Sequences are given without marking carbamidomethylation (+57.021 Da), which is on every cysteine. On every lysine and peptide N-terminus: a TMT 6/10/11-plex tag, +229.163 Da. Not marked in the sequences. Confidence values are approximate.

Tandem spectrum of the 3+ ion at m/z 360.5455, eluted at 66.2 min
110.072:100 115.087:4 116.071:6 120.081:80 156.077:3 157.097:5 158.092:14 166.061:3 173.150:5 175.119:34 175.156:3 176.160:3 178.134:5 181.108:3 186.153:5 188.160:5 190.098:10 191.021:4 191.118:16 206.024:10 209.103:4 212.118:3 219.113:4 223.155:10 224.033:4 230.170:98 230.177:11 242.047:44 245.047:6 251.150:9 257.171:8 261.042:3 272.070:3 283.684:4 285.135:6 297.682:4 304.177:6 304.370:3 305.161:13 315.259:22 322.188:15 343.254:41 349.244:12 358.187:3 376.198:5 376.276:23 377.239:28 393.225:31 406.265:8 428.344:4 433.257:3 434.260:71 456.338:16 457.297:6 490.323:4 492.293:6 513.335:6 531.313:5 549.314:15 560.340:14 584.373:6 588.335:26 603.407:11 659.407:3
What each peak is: {"175.119": "y1", "322.188": "y2", "393.225": "y3", "492.293": "y4", "549.314": "y5", "377.239": "b1", "434.260": "b2", "531.313": "b3", "588.335": "b4", "158.092": "y1-NH3", "304.177": "y2-H2O", "305.161": "y2-NH3", "376.198": "y3-NH3", "349.244": "a1", "406.265": "a2", "560.340": "a4", "120.081": "imm(F)", "230.170": "cleaved tag"}
Candidate peptides:
1. FGPGVAFR [99%]
Mods: only the fixed ones
Formula: C49[13C]4H79N12[15N]O11
Monoisotopic mass: 1078.6127 Da
Precursor error: +1.9 ppm
Backbone bonds with an ion: 7 of 7
Source protein: Keratin, type I cytoskeletal 19 (KRT19, P08727)
Residues: 25-32
Stretches of unproven order: none

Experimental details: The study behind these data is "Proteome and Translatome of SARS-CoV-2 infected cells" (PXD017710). The sample derives from Homo sapiens. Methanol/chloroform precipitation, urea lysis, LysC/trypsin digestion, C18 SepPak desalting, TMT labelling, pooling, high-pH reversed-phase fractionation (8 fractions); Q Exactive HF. Conditions of this sample: run type: fraction series; material: cells; fraction: 8. Protease for the digest: trypsin. Fragment spectra were generated by HCD and measured on Q Exactive HF.